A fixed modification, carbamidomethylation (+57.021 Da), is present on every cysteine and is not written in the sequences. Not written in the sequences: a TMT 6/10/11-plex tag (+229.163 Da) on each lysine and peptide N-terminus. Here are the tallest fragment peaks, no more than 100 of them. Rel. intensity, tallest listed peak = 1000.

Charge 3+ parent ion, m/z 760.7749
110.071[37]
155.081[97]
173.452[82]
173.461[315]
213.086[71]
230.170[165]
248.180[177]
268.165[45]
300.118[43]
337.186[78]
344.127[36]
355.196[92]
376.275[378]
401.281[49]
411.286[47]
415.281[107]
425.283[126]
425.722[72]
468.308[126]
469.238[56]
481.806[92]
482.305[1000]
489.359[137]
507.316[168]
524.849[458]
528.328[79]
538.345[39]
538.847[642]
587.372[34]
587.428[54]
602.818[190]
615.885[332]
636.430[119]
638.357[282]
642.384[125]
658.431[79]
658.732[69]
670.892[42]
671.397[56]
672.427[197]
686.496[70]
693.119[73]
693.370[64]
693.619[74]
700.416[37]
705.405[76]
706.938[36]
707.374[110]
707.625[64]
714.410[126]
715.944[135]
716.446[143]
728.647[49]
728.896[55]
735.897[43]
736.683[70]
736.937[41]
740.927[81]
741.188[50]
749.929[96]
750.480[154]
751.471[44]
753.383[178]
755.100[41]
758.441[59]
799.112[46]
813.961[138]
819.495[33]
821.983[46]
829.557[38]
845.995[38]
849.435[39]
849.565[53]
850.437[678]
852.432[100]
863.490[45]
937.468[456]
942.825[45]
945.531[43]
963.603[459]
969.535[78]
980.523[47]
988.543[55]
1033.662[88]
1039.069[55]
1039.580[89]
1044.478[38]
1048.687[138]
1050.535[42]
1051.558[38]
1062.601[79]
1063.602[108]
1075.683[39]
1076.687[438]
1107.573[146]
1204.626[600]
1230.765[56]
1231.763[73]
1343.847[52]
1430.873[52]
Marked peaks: y1 (376.275), y2 (507.316), y3 (638.357), y4 (753.383), y5 (850.437), y5(2+) (425.722), y6 (937.468), y6(2+) (469.238), y8 (1107.573), y9 (1204.626), y9(2+) (602.818), b1 (587.428), b2 (686.496), b3 (849.565), b3(2+) (425.283), b4 (963.603), b4(2+) (482.305), b5 (1076.687), b5(2+) (538.847), b6(2+) (587.372), b7 (1230.765), b7(2+) (615.885), b8 (1343.847), b8(2+) (672.427), b9 (1430.873), b9(2+) (715.944), b11(2+) (821.983), y11-H2O(2+) (707.374), b9-H2O(2+) (706.938), a5 (1048.687), precursor-NH3(3+) (755.100), internal-PG (155.081), internal-PD (213.086), internal-IPG (268.165), internal-SPD (300.118), internal-PDM (344.127), internal-PGIS (355.196), intact tag (230.170), b9(2+) M+1 (716.446), b7 M+1 (1231.763)
Candidate: KVYNIPGISPDMMK
How sure: secure, 99%
Modified residues: only the fixed ones
Elemental formula: C95[13C]12H177N20[15N]3O26S2
Precursor mass error: +1.7 ppm
Share of listed intensity explained: 62%
Backbone bonds with an ion: 13 of 13
Organism: Homo sapiens
Precursor neutral mass: 2279.303 Da

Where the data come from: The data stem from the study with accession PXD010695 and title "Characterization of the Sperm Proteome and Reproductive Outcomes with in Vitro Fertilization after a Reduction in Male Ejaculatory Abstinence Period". Organism(s): Homo sapiens. Sample details: material: sperm from semen; clinical group: normal. Digestion of the proteins employed trypsin. Recorded with HCD fragmentation (instrument: Orbitrap Fusion).